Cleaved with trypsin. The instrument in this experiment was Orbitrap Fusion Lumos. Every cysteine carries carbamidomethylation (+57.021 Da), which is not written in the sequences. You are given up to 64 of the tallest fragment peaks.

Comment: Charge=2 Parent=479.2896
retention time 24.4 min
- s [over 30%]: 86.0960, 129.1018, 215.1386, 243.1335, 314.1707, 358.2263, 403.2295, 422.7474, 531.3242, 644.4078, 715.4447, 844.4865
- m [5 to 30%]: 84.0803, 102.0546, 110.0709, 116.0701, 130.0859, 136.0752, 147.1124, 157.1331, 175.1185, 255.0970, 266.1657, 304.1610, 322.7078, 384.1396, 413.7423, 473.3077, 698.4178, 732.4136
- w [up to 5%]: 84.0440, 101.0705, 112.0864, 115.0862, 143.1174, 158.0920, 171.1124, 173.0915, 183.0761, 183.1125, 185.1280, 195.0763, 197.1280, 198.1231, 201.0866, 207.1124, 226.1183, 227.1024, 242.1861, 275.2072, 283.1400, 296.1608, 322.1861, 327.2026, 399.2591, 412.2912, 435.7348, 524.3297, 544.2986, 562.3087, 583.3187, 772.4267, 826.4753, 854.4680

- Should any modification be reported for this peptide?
  No reportable modification.

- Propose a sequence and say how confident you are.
  LEALKVER - very strong

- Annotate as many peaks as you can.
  [(84.0440, "imm E-18"), (84.0803, "imm K-17"), (86.0960, "imm L/I"), (102.0546, "imm E"), (112.0864, "imm R-17"), (157.1331, "AL-28 internal"), (158.0920, "y1-17"), (173.0915, "EA-28 internal"), (175.1185, "y1"), (183.0761, "EA-18 internal"), (185.1280, "AL internal"), (201.0866, "EA internal"), (215.1386, "a2"), (242.1861, "LK internal"), (243.1335, "b2"), (266.1657, "y4^2"), (296.1608, "b3-18"), (304.1610, "y2"), (314.1707, "b3"), (322.7078, "y5^2"), (358.2263, "y6^2"), (403.2295, "y3"), (412.2912, "ALKV internal"), (413.7423, "y7-18^2"), (422.7474, "y7^2"), (531.3242, "y4"), (644.4078, "y5"), (698.4178, "y6-17"), (715.4447, "y6"), (826.4753, "y7-18"), (844.4865, "y7")]

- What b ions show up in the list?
  b2 and b3.

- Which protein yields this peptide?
  Thiamine-monophosphate kinase (thiL, A0A2M8MAN1), residues 207 to 214.

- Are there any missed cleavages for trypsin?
  Yes, 1; the enzyme did not cut after K5.